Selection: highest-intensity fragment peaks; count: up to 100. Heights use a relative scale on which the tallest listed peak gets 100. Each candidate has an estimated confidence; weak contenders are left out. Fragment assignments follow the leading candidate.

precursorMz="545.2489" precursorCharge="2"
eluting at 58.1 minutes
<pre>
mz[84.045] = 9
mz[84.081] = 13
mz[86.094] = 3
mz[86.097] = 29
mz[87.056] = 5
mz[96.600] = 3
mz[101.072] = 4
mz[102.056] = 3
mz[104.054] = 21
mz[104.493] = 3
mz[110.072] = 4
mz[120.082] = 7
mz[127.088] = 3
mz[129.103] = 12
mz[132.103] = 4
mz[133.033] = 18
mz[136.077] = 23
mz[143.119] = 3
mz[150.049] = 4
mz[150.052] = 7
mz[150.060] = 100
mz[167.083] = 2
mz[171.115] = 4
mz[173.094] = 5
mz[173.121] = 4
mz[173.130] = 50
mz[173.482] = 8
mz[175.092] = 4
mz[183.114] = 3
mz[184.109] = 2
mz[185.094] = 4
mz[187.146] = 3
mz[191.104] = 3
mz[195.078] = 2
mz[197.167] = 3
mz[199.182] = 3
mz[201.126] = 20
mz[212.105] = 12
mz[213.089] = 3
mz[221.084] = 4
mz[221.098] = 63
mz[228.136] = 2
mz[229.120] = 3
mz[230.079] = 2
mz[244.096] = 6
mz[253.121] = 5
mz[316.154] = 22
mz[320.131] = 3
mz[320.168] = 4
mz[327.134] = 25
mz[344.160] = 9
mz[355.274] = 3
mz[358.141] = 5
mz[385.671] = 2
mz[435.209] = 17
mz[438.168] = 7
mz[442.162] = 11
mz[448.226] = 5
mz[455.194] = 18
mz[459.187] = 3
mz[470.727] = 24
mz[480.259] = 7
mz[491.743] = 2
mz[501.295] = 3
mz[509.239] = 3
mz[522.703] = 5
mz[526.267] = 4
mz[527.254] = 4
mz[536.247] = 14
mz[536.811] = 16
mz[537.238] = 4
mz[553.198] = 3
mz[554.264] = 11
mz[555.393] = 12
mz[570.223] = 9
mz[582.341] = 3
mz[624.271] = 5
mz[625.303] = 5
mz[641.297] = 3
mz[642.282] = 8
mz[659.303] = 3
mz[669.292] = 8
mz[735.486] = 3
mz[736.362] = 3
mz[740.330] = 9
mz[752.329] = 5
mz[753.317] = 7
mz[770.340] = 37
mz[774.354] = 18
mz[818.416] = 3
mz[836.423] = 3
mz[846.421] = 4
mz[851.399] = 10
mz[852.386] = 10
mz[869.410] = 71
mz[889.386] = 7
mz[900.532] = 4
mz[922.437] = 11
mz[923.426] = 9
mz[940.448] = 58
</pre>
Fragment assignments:
- y1, 150.060
- y2, 221.098
- y3, 320.168
- y4, 448.226
- y7, 774.354
- y8, 889.386
- b2, 201.126
- b3, 316.154
- b5, 527.254
- b6, 642.282
- b7, 770.340
- b8, 869.410
- b9, 940.448
- b2-18, 183.114
- b5-18, 509.239
- b6-18, 624.271
- b7-18, 752.329
- b7-17, 753.317
- b8-18, 851.399
- b8-17, 852.386
- b9-18, 922.437
- b9-17, 923.426
- a2, 173.130
- p-18^2, 536.247
- internal VA-28, 143.119
- internal VA, 171.115
- internal PN-28, 184.109
- internal DP-28, 185.094
- internal PN, 212.105
- internal DP, 213.089
- internal QV, 228.136
- internal LD, 229.120
- internal ND, 230.079
- internal DQ, 244.096
- internal DPN, 327.134
- internal NDQ, 358.141
- internal DPND, 442.162
- internal PNDQ, 455.194
- internal PNDQV, 554.264
- internal PNDQVA, 625.303
- immonium Q-17, 84.045
- immonium L/I, 86.097
- immonium N, 87.056
- immonium Q, 101.072
- immonium M, 104.054
Proposed peptide: SLDPNDQVAM (prob. 0.99)
Modified residues: none
Formula: C44H72N12O18S
Calculated mass: 1088.4808 Da
Protein match: Protein AATF (AATF, Q9NY61)
Organism: Homo sapiens
Order not fixed by the main ion series: S1-L2, P4-N5

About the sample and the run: Material from Homo sapiens was analysed. Conditions of this sample: run type: fraction series; strain: SK-N-MC expressing HLA-A*02:01; material: cells; health: Ewing sarcoma; treatment: interferon gamma; dose: 100 IU/mL; time: 24 h; extract: HLA class I peptides (bb7.2 immunoprecipitation); fraction: 4. Protease treatment was omitted before the peptides were measured. Data were collected with HCD fragmentation on Orbitrap Fusion.